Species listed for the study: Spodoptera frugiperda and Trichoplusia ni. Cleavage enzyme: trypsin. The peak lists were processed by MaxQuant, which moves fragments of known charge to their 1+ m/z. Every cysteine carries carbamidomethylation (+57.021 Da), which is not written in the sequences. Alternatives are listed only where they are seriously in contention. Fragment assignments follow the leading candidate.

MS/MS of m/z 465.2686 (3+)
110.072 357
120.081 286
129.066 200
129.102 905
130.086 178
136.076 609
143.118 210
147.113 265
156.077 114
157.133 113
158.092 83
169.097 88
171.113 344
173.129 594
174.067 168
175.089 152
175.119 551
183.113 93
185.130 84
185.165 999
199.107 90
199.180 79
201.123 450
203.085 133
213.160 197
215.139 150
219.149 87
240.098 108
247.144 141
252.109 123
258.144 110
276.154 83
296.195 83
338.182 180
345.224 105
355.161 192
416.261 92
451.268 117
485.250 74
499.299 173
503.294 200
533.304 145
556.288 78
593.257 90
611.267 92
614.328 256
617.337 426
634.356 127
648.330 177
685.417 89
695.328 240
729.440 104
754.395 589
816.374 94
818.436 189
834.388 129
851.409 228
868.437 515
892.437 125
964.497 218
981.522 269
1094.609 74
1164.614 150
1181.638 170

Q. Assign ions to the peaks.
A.
m/z 175.12: y1
m/z 345.22: y3
m/z 416.26: y4
m/z 503.29: y5
m/z 617.34: y6
m/z 754.40: y7
m/z 868.44: y8
m/z 981.52: y9
m/z 1094.61: y10
m/z 1181.64: y11
m/z 213.16: b2
m/z 158.09: y1-NH3
m/z 851.41: y8-NH3
m/z 964.50: y9-NH3
m/z 1164.61: y11-NH3
m/z 185.17: a2
m/z 110.07: imm(H)

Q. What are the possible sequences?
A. VISLLNHNSAAVR [very high, 99%]

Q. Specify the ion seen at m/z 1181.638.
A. m/z: 1181.638 | Ion: y11 | Description: the last 11 residues (SLLNHNSAAVR), charge 1+

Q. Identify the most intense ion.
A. The annotation at m/z 185.165 is a2, which stands for the first 2 residues (VI), charge 1+, minus CO.

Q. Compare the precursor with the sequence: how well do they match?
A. A theoretical m/z of 465.2685 puts the error at +0.2 ppm.